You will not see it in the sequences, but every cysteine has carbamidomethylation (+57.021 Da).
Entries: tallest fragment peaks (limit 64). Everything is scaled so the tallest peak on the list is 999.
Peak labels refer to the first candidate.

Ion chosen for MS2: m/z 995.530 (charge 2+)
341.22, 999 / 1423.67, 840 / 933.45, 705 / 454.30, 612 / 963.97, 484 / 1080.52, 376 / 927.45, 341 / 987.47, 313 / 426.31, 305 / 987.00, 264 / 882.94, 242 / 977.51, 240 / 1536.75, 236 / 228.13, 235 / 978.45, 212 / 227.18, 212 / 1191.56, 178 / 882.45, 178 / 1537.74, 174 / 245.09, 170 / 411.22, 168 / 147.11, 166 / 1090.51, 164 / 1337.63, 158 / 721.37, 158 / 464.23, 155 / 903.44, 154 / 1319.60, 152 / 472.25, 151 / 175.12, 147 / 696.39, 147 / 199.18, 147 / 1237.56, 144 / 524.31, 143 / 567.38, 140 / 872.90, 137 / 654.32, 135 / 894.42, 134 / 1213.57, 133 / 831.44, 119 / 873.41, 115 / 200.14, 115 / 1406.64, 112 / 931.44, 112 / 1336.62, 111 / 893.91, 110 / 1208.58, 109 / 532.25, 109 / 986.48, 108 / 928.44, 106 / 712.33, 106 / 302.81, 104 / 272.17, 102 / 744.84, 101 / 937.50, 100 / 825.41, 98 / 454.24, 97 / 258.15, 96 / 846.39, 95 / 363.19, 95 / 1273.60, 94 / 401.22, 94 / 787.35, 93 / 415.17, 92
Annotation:
- 147.11: y1
- 199.18: a2
- 200.14: int. LN-CO
- 227.18: b2
- 228.13: int. LN
- 258.15: y2-H2O
- 341.22: b3
- 363.19: y3
- 426.31: a4
- 454.30: b4
- 464.23: y4
- 532.25: y9-NH3²⁺
- 567.38: b5
- 712.33: y12²⁺
- 721.37: y6
- 825.41: y14²⁺
- 882.45: y15²⁺
- 933.45: y8
- 1080.52: y9
- 1191.56: y10-NH3
- 1208.58: y10
- 1319.60: y11-NH3
- 1336.62: y11
- 1337.63: y11 iso1
- 1406.64: y12-NH3
- 1423.67: y12
- 1536.75: y13
Peptide: ILNLISQQFPDKETSEK - secure, 99%
Modified residues: none
Molecular formula: C88H144N22O30
Monoisotopic mass: 1989.0419 Da
Cleavages seen: 12 of 16
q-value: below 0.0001
Protein: Baculoviral IAP repeat-containing protein 1a (Naip1, Q9QWK5)
Species: Mus musculus
Order not shown by the fragments: P10-D11, K12-E13, S15-E16

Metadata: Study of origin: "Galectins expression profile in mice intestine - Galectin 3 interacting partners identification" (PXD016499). Organism: Mus musculus. Sample conditions: strain: C57BL/6; material: jejunum enterocytes. For digestion, trypsin was used. Dissociation method: HCD.